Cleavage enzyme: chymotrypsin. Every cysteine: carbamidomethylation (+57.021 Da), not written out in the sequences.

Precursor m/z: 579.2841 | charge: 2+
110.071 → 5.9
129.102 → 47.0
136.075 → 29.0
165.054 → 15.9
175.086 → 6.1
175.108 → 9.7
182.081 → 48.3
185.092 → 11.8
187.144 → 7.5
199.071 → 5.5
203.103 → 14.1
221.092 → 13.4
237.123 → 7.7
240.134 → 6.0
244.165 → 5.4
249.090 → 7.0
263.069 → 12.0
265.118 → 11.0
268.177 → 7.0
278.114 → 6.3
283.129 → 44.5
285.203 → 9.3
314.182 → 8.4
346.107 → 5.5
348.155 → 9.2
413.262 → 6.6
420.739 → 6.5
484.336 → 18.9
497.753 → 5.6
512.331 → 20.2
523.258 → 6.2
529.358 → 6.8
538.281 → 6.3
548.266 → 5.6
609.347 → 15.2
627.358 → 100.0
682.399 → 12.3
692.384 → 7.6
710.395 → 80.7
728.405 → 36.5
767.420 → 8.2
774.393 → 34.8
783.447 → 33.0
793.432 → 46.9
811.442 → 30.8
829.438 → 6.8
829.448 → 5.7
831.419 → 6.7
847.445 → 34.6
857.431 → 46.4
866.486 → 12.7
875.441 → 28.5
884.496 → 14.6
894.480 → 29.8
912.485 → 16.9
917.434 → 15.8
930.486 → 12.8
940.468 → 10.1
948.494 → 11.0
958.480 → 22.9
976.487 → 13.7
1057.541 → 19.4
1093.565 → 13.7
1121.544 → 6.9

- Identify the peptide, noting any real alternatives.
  {"KRQVDM(ox)TTY": "near certain"}

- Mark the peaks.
  b5 at 627.358 | b6-CH4SO at 710.395 | y1 at 182.081 | b7-H2O at 857.431 | y2 at 283.129 | b6 at 774.393 | a7 at 847.445 | b7-CH4SO at 811.442 | immonium Y at 136.075 | b7 at 875.441 | b8-H2O at 958.480 | b4 at 512.331 | a4 at 484.336 | b8-CH4SO at 912.485 | b5-H2O at 609.347 | b8 at 976.487 | y2-H2O at 265.118 | a8 at 948.494 | b2 at 285.203 | b5(2+) at 314.182 | b2-NH3 at 268.177 | b3 at 413.262

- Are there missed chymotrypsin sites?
  Zero missed sites.